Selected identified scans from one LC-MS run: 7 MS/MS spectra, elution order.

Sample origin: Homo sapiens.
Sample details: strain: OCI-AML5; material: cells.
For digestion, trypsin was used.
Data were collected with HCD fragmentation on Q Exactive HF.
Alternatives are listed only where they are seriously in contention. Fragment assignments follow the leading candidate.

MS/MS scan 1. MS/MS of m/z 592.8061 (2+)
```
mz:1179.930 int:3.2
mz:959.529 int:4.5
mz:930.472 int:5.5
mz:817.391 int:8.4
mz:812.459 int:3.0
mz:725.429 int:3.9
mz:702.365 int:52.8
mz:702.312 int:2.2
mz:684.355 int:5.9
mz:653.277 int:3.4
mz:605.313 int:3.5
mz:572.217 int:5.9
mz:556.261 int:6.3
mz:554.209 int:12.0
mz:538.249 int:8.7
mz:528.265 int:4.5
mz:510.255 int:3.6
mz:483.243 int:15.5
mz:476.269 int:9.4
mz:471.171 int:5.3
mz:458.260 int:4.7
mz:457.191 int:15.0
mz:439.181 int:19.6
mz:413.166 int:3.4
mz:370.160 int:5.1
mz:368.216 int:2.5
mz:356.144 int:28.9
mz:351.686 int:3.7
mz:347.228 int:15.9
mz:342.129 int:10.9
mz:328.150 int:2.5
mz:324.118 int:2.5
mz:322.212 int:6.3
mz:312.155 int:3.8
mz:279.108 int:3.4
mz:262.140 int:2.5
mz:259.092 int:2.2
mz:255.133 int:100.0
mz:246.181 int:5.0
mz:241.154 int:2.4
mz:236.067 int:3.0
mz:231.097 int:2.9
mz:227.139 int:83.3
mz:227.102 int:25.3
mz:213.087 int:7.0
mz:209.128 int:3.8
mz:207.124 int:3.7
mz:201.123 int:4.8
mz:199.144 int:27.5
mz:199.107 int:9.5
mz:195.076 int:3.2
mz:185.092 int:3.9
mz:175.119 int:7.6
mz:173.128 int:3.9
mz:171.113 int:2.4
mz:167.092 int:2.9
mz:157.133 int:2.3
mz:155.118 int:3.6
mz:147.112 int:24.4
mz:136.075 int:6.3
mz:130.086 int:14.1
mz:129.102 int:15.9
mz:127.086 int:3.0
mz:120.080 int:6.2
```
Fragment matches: 147.112 is y1 | 246.181 is y2 | 347.228 is y3 | 476.269 is y4 | 605.313 is y5 | 702.365 is y6 | 351.686 is y6++ | 817.391 is y7 | 930.472 is y8 | 255.133 is b2 | 368.216 is b3 | 483.243 is b4 | 129.102 is y1-H2O | 130.086 is y1-NH3 | 458.260 is y4-H2O | 684.355 is y6-H2O | 227.139 is a2 | 173.128 is int(TV-CO) | 185.092 is int(DP-CO) | 199.107 is int(PE-CO) | 201.123 is int(TV) | 213.087 is int(DP) | 227.102 is int(PE) | 231.097 is int(ET) | 259.092 is int(EE) | 324.118 is int(DPE-H2O) | 342.129 is int(DPE) | 356.144 is int(PEE) | 457.191 is int(PEET) | 471.171 is int(DPEE) | 556.261 is int(PEETV)
Putative IDs:
* [Delta:H(2)C(2)]-IDIDPEETVK [very likely]
Theoretical neutral mass: 1183.5972 Da; Precursor error: +0.3 ppm; Taxon: Homo sapiens; Measured neutral mass: 1183.598 Da

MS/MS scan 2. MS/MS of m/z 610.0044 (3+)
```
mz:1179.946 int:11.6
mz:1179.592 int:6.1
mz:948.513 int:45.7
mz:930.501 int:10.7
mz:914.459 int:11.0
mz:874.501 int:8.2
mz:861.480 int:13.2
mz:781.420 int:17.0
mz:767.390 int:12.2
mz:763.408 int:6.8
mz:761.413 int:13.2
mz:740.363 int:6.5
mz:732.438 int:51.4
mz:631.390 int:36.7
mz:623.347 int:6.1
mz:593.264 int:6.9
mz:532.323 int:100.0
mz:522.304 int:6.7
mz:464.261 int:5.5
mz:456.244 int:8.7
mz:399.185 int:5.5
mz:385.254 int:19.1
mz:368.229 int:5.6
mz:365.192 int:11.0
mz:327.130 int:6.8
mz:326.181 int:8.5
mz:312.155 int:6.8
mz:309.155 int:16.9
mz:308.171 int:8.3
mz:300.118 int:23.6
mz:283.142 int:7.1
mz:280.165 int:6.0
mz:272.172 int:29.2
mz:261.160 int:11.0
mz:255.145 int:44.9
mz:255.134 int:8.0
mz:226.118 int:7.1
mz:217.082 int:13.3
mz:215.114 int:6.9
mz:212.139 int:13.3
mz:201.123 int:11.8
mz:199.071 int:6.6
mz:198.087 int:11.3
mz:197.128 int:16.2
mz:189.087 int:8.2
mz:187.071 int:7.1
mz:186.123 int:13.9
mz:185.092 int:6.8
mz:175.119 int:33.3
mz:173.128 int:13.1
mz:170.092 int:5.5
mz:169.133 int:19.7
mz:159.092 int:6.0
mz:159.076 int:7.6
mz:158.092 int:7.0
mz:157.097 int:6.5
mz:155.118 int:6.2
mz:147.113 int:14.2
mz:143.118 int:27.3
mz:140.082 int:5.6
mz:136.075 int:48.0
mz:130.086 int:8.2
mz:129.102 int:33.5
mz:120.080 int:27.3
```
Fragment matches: 175.119 is y1 | 272.172 is y2 | 385.254 is y3 | 532.323 is y4 | 631.390 is y5 | 732.438 is y6 | 861.480 is y7 | 948.513 is y8 | 198.087 is b2 | 326.181 is b3 | 522.304 is b5 | 623.347 is b6 | 781.420 is b8 | 158.092 is y1-NH3 | 255.145 is y2-NH3 | 368.229 is y3-NH3 | 930.501 is y8-H2O | 308.171 is b3-H2O | 309.155 is b3-NH3 | 763.408 is b8-H2O | 1179.592 is b12-H2O | 170.092 is a2 | 129.102 is int(GV-CO) | 157.097 is int(GV) | 159.076 is int(TG) | 169.133 is int(PV-CO) | 173.128 is int(VT-CO) | 186.123 is int(GK) | 189.087 is int(SE-CO) | 197.128 is int(PV) | 199.071 is int(SE-H2O) | 201.123 is int(VT) | 217.082 is int(SE) | 261.160 is int(FL) | 456.244 is int(PVTTG) | 120.080 is imm F
Putative IDs:
* [Delta:H(2)C(2)]-NGKPVTTGVSETVFLPR [very likely]
Theoretical neutral mass: 1826.9890 Da; Precursor error: +1.3 ppm; Taxon: Homo sapiens; Measured neutral mass: 1826.991 Da

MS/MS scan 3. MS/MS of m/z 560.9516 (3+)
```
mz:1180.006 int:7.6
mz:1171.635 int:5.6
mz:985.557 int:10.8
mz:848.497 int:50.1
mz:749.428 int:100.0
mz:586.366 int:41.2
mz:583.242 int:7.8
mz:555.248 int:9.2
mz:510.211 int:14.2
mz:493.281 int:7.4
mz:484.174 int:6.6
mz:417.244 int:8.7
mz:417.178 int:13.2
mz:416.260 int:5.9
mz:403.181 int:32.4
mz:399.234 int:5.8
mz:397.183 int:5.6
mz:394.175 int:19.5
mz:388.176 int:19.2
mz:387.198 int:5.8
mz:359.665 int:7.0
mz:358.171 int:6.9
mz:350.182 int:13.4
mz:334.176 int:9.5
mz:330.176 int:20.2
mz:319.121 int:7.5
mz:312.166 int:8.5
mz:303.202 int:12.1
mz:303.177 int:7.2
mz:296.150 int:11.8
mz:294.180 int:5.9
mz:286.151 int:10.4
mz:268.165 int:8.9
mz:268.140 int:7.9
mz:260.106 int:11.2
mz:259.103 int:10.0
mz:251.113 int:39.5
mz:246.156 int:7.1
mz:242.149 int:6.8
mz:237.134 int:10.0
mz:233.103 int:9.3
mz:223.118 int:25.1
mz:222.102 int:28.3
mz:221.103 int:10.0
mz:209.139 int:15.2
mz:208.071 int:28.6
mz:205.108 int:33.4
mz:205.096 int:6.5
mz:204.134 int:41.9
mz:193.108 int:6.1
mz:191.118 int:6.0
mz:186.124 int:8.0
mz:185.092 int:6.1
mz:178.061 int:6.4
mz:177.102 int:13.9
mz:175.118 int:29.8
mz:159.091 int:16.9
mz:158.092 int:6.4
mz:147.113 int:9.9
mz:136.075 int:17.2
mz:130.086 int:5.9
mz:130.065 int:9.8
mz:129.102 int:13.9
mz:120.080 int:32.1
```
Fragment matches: 175.118 is y1 | 303.177 is y2 | 416.260 is y3 | 586.366 is y5 | 749.428 is y6 | 848.497 is y7 | 985.557 is y8 | 493.281 is y8++ | 1171.635 is y9 | 251.113 is b2 | 350.182 is b3 | 510.211 is b4 | 417.178 is b6++ | 158.092 is y1-NH3 | 286.151 is y2-NH3 | 399.234 is y3-NH3 | 233.103 is b2-H2O | 223.118 is a2 | 209.139 is int(HV-CO) | 237.134 is int(HV) | 242.149 is int(LQ) | 260.106 is int(VC[Carbamidomethyl]) | 334.176 is int(YGL) | 484.174 is int(C[Carbamidomethyl]WH) | 583.242 is int(HVC[Carbamidomethyl]W) | 136.075 is imm Y | 159.091 is imm W
Putative IDs:
* [Delta:H(2)C(2)]-SHVC[Carbamidomethyl]WHVYGLLQR [very likely]
Theoretical neutral mass: 1679.8355 Da; Precursor error: -1.5 ppm; Measured neutral mass: 1679.833 Da

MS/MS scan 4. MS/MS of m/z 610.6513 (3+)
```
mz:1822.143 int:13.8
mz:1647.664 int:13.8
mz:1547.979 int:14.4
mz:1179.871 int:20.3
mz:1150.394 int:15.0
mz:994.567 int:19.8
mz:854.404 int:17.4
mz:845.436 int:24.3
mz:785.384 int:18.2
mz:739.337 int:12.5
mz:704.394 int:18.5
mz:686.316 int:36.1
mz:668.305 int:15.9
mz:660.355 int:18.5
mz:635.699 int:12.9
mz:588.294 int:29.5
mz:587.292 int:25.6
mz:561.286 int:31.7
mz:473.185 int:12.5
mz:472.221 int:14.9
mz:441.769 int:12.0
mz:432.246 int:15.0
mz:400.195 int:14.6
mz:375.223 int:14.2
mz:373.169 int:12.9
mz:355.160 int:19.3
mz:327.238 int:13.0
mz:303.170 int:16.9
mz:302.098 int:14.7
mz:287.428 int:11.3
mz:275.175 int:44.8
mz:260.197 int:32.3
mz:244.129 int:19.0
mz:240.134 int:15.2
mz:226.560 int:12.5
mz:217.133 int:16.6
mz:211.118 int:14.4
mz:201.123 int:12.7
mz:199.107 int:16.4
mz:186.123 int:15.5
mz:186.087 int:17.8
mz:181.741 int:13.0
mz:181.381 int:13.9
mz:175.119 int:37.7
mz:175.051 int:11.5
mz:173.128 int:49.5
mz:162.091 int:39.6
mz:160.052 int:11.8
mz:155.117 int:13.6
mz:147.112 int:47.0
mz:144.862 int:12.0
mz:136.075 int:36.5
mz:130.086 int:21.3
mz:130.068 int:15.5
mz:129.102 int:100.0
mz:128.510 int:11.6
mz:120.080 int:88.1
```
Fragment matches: 147.112 is y1 | 260.197 is y2 | 375.223 is y3 | 432.246 is y4 | 561.286 is y5 | 660.355 is y6 | 845.436 is y8 | 472.221 is b4 | 686.316 is b6 | 785.384 is b7 | 129.102 is y1-H2O | 130.086 is y1-NH3 | 668.305 is b6-H2O | 854.404 is b8-H2O | 130.068 is a1 | 302.098 is int(EGD)
Putative IDs:
* [Delta:H(2)C(2)]-MKGEVDVSLANVEGDLK [very likely]
Theoretical neutral mass: 1828.9241 Da; Precursor error: +4.4 ppm; Taxon: Homo sapiens; Measured neutral mass: 1828.932 Da

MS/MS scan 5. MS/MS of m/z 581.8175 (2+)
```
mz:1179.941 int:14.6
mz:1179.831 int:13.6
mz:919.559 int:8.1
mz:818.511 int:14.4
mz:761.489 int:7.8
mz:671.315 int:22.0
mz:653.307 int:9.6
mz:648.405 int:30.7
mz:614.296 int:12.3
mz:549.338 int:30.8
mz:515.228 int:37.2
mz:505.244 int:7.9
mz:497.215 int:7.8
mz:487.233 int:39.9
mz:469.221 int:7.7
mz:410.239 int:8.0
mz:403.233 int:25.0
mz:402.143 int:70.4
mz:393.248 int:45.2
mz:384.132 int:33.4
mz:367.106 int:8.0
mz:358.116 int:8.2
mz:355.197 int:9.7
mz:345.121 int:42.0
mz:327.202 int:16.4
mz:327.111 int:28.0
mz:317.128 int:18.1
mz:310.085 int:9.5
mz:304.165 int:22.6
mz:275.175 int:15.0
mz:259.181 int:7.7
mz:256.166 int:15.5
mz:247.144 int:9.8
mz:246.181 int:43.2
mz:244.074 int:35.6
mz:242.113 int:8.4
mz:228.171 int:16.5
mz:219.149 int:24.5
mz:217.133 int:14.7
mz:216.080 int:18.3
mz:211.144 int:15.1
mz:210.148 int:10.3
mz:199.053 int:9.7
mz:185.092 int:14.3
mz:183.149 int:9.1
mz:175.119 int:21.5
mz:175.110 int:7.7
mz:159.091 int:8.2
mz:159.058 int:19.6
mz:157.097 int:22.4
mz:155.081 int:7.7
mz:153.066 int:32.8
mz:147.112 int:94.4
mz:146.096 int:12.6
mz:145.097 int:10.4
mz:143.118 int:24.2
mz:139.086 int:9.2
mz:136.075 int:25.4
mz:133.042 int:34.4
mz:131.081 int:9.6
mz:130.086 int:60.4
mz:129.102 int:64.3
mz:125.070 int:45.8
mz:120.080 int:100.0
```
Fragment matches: 147.112 is y1 | 246.181 is y2 | 393.248 is y3 | 549.338 is y5 | 275.175 is y5++ | 648.405 is y6 | 761.489 is y7 | 818.511 is y8 | 919.559 is y9 | 244.074 is b2 | 345.121 is b3 | 402.143 is b4 | 515.228 is b5 | 614.296 is b6 | 671.315 is b7 | 129.102 is y1-H2O | 130.086 is y1-NH3 | 228.171 is y2-H2O | 327.111 is b3-H2O | 384.132 is b4-H2O | 497.215 is b5-H2O | 653.307 is b7-H2O | 159.058 is a1 | 216.080 is a2 | 317.128 is a3 | 487.233 is a5 | 157.097 is int(VG) | 219.149 is int(VF-CO) | 247.144 is int(VF) | 256.166 is int(VGV) | 304.165 is int(GVF) | 327.202 is int(GIVG) | 403.233 is int(VGVF) | 120.080 is imm F | 133.042 is imm C(cam)
Putative IDs:
* [Delta:H(2)C(2)]-C[Carbamidomethyl]GTGIVGVFVK [very likely]
Theoretical neutral mass: 1161.6216 Da; Precursor error: -1.0 ppm; Taxon: Homo sapiens; Measured neutral mass: 1161.620 Da

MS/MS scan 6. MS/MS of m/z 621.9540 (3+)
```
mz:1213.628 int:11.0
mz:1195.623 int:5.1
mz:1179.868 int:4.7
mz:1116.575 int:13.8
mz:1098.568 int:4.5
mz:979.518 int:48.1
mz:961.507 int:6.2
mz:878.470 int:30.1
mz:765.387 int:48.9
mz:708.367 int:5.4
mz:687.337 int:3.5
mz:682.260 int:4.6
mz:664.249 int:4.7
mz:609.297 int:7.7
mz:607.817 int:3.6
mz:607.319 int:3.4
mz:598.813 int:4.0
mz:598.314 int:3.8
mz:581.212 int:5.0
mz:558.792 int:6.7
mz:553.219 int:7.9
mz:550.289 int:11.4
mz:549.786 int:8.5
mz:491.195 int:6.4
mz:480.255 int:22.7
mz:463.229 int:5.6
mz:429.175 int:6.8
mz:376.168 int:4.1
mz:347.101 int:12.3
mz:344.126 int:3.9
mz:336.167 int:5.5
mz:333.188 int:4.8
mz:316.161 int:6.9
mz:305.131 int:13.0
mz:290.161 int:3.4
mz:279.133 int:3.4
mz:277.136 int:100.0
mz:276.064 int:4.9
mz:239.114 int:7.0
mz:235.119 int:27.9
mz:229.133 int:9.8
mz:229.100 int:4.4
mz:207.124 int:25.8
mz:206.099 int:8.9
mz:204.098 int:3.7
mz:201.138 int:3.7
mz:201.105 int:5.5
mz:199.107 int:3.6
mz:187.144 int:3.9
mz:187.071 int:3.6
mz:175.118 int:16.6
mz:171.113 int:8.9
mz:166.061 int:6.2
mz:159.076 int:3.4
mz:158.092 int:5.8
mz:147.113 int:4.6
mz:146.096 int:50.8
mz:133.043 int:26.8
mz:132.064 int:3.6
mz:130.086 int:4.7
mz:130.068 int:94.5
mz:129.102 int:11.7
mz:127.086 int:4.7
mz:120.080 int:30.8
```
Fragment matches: 175.118 is y1 | 333.188 is y3 | 480.255 is y4 | 609.297 is y5 | 708.367 is y6 | 765.387 is y7 | 878.470 is y8 | 979.518 is y9 | 1116.575 is y10 | 558.792 is y10++ | 1213.628 is y11 | 607.319 is y11++ | 687.337 is y12++ | 305.131 is b2 | 376.168 is b3 | 491.195 is b4 | 158.092 is y1-NH3 | 316.161 is y3-NH3 | 463.229 is y4-NH3 | 961.507 is y9-H2O | 1098.568 is y10-H2O | 549.786 is y10-H2O++ | 1195.623 is y11-H2O | 598.314 is y11-H2O++ | 146.096 is a1 | 277.136 is a2 | 159.076 is int(GT) | 171.113 is int(IG) | 187.071 is int(AD) | 207.124 is int(PH-CO) | 235.119 is int(PH) | 239.114 is int(HT) | 276.064 is int(DC[Carbamidomethyl]) | 336.167 is int(PHT) | 347.101 is int(ADC[Carbamidomethyl]) | 120.080 is imm F | 133.043 is imm C(cam) | 550.289 is y10-H2O++ iso1 | 598.813 is y11-H2O++ iso1 | 607.817 is y11++ iso1
Putative IDs:
* [Delta:H(2)C(2)]-FMADC[Carbamidomethyl]PHTIGVEFGTR [very likely]
Theoretical neutral mass: 1862.8444 Da; Precursor error: -2.3 ppm; Taxon: Homo sapiens; Measured neutral mass: 1862.840 Da

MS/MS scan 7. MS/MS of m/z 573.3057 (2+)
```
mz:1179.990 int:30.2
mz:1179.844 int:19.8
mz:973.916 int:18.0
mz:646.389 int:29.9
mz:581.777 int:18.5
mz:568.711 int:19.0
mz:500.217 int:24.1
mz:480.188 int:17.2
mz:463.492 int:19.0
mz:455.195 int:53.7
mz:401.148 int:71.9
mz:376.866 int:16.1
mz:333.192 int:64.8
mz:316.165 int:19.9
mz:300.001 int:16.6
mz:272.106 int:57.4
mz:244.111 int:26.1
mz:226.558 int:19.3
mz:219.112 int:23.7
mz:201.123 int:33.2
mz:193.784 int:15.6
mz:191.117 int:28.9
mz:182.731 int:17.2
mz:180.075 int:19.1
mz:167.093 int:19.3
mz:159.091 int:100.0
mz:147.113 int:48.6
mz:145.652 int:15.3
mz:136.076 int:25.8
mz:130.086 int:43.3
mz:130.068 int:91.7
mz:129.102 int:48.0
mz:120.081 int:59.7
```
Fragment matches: 147.113 is y1 | 333.192 is y2 | 646.389 is y5 | 272.106 is b2 | 401.148 is b3 | 500.217 is b4 | 129.102 is y1-H2O | 130.086 is y1-NH3 | 316.165 is y2-NH3 | 130.068 is a1 | 244.111 is a2 | 201.123 is int(IS) | 159.091 is imm W
Putative IDs:
* [Delta:H(2)C(2)]-MNEVISLWK [very likely]
Theoretical neutral mass: 1144.5951 Da; Precursor error: +1.6 ppm; Taxon: Homo sapiens; Measured neutral mass: 1144.597 Da